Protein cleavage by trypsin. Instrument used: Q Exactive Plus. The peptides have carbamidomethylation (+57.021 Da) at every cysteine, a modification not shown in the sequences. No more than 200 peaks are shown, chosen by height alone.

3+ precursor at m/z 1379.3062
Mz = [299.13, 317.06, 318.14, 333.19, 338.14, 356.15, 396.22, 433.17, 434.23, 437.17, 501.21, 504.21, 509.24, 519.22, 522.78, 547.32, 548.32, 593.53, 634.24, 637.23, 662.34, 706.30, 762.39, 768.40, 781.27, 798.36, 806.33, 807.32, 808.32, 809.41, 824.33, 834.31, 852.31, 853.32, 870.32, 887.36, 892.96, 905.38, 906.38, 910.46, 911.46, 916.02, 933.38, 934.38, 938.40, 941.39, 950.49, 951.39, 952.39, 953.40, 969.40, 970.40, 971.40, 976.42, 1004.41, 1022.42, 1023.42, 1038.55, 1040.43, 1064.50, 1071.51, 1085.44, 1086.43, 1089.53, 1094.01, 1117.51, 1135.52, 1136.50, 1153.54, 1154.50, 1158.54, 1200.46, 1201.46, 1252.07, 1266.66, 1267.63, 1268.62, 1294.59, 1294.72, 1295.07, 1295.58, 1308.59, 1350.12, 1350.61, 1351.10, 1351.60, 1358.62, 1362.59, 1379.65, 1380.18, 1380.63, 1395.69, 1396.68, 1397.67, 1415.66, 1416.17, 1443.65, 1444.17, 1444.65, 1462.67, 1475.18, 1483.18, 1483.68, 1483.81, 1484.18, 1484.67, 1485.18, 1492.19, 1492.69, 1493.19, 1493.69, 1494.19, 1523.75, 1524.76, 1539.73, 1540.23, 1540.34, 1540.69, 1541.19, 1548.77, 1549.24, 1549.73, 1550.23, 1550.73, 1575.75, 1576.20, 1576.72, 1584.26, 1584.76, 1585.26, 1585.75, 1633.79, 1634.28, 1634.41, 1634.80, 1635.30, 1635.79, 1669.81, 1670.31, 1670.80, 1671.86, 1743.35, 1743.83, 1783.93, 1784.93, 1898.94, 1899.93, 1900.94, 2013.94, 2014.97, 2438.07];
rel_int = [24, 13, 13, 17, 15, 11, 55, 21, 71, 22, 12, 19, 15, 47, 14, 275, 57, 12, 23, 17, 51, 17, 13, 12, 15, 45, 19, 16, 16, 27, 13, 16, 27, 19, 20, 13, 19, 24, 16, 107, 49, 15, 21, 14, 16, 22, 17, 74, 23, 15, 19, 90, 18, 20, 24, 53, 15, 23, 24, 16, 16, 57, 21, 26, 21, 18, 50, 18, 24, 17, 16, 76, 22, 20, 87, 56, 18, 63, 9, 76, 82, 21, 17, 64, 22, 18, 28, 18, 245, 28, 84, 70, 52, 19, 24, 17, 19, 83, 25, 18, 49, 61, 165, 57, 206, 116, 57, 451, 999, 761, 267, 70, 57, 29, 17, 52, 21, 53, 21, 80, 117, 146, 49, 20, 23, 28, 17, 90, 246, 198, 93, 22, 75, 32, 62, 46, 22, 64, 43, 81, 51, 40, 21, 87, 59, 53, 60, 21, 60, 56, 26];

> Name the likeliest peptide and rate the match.
GGTTGYDM[+15.9949]AVALPGLQSGEEGDDDLFKENNKTFDITTGR (99%)

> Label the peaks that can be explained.
333.19 -> y3 +TGR, 434.23 -> y4 +T, 547.32 -> y5 +I, 662.34 -> y6 +D, 809.41 -> y7 +F, 910.46 -> y8 +T, 1038.55 -> y9 +K, 1266.66 -> y11 +NN, 1395.69 -> y12 +E, 1523.75 -> y13 +K, 762.39 -> y13(2+), 1783.93 -> y15 +LF, 1898.94 -> y16 +D, 2013.94 -> y17 +D, 1294.59 -> y23(2+), 1358.62 -> y24(2+) +Q, 1443.65 -> y26(2+) +GL, 1492.19 -> y27(2+) +P, 1584.26 -> y29(2+) +AL, 1633.79 -> y30(2+) +V, 870.32 -> b9, 969.40 -> b10 +V, 1040.43 -> b11 +A, 1350.12 -> y24-17(2+), 1483.18 -> y27-18(2+), 1483.68 -> y27-17(2+), 1539.73 -> y28-18(2+), 1540.23 -> y28-17(2+), 1575.75 -> y29-17(2+), 299.13 -> b4-18, 356.15 -> b5-18, 519.22 -> b6-18, 634.24 -> b7-18, 781.27 -> b8-18, 806.33 -> b9-64, 852.31 -> b9-18, 951.39 -> b10-18, 1022.42 -> b11-18, 1135.52 -> b12-18, 1362.59 -> b27-17(2+), 1540.69 -> b30-18(2+), 396.22 -> PGLQ internal, 433.17 -> DM[+15.9949]AV internal, 437.17 -> TGYD internal, 548.32 -> y5 M+1, 853.32 -> b9-18 M+1, 911.46 -> y8 M+1, 952.39 -> b10-18 M+1, 953.40 -> b10-18 M+2, 1023.42 -> b11-18 M+1, 1396.68 -> y12 M+1, 1397.67 -> y12 M+2, 1484.18 -> y27-17(2+) M+1, 1484.67 -> y27-17(2+) M+2, 1485.18 -> y27-17(2+) M+3, 1492.69 -> y27(2+) M+1, 1493.19 -> y27(2+) M+2, 1493.69 -> y27(2+) M+3, 1524.76 -> y13 M+1, 1541.19 -> b30-18(2+) M+1, 1584.76 -> y29(2+) M+1, 1585.26 -> y29(2+) M+2, 1585.75 -> y29(2+) M+3, 1784.93 -> y15 M+1, 1899.93 -> y16 M+1, 1900.94 -> y16 M+2

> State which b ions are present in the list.
b9, b10 and b11.

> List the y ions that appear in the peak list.
y3, y4, y5, y6, y7, y8, y9, y11, y12, y13, y15, y16, y17, y23, y24, y26, y27, y29 and y30.

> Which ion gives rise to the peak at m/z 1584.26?
The peak at m/z 1584.26 is the ion y29(2+), which here means the last 29 residues (ALPGLQSGEEGDDDLFKENNKTFDITTGR), charge 2+.